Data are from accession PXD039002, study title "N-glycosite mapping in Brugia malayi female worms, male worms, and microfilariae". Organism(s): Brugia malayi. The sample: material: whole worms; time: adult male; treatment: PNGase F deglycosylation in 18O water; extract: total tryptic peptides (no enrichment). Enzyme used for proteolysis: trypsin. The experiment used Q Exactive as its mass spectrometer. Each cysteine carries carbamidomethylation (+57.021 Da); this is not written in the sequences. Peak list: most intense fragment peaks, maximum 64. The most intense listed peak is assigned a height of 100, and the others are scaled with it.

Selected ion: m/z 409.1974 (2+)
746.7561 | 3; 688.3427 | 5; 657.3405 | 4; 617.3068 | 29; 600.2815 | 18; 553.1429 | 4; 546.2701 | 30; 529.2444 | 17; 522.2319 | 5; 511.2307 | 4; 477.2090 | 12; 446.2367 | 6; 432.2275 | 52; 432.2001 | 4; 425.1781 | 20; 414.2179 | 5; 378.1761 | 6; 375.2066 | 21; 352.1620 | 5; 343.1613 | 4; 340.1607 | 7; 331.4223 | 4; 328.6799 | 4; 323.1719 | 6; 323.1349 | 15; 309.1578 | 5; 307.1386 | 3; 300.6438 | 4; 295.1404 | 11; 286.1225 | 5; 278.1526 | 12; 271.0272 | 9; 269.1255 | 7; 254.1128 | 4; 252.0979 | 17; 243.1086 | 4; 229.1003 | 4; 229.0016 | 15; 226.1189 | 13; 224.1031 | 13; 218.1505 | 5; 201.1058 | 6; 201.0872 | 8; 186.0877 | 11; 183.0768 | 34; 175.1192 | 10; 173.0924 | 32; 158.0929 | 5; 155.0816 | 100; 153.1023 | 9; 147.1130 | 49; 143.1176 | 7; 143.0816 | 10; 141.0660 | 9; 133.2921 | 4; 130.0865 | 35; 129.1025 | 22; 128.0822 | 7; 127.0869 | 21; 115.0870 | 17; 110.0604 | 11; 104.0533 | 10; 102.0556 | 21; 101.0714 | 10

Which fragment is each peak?
102.0556	a1
104.0533	Imm-M
115.0870	int(AA-CO)
127.0869	int(GP-CO)
129.1025	y1-H2O
130.0865	y1-NH3
143.0816	int(AA)
147.1130	y1
155.0816	int(GP)
158.0929	int(AN-CO)
173.0924	a2
183.0768	b2-H2O
186.0877	int(AN)
201.0872	b2
201.1058	int(PM-CO)
229.1003	int(PM)
243.1086	int(ANG)
254.1128	b3-H2O
269.1255	int(NGP)
278.1526	y2
286.1225	int(GPM)
300.6438	y6-NH3++
309.1578	y6++
340.1607	int(ANGP)
375.2066	y3
414.2179	y4-H2O
425.1781	b5-H2O
432.2275	y4
522.2319	b6-H2O
529.2444	y5-NH3
546.2701	y5
600.2815	y6-NH3
617.3068	y6
688.3427	y7

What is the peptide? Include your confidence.
1. EAANGPMK, probability 99%

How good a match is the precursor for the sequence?
Computed m/z 409.1973, giving +0.3 ppm error.

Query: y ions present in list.
y1, y2, y3, y4, y5, y6 and y7.

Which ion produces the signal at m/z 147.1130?
At m/z 147.1130: y1, corresponding to the last residue (K), charge 1+.

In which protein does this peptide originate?
Glyceraldehyde-3-phosphate dehydrogenase (G3PD, P48812), residues 269 to 276; number of other genes with the same peptide: 2.